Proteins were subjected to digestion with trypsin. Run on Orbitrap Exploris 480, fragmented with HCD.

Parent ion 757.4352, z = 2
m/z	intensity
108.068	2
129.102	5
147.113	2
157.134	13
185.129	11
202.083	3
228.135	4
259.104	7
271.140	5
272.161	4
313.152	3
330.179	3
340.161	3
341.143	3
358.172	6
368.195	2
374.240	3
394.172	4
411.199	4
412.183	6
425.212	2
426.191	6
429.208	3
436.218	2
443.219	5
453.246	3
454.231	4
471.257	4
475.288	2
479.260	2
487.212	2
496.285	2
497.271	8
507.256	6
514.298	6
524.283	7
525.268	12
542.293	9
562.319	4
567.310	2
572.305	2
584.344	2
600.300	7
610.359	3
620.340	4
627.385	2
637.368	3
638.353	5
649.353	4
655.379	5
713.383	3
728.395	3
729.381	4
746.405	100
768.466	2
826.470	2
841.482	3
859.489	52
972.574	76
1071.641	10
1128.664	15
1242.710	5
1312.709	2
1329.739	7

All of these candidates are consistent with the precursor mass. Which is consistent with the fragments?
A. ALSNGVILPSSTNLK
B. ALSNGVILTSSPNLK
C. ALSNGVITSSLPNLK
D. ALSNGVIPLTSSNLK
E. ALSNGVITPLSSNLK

A (ALSNGVILPSSTNLK). Matched b and y ions stand at 17 for A, 15 for B, 13 for C, 14 for D and 13 for E.

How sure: 99%
Marked peaks:
y7	746.41
y9	972.57
y8	859.49
y11	1128.66
a2	157.13
b6-NH3	525.27
b2	185.13
y10	1071.64
b6	542.29
b6-H2O	524.28
SNG internal	259.10
y13	1329.74
PSSTNL internal	600.30
a6	514.30
SNGV internal	358.17
NGV internal	271.14
y1-H2O	129.10
y12	1242.71
b7	655.38
b7-NH3	638.35
y5	562.32
y7-NH3	729.38
NL internal	228.14
y6	649.35
b3	272.16
y7-H2O	728.40
b7-H2O	637.37
y3	374.24
SN internal	202.08
y8-H2O	841.48
y13-NH3	1312.71
y4	475.29
y1	147.11
b4-H2O	368.20
a7	627.39
PSSTN internal	487.21
b5-H2O	425.21
b8	768.47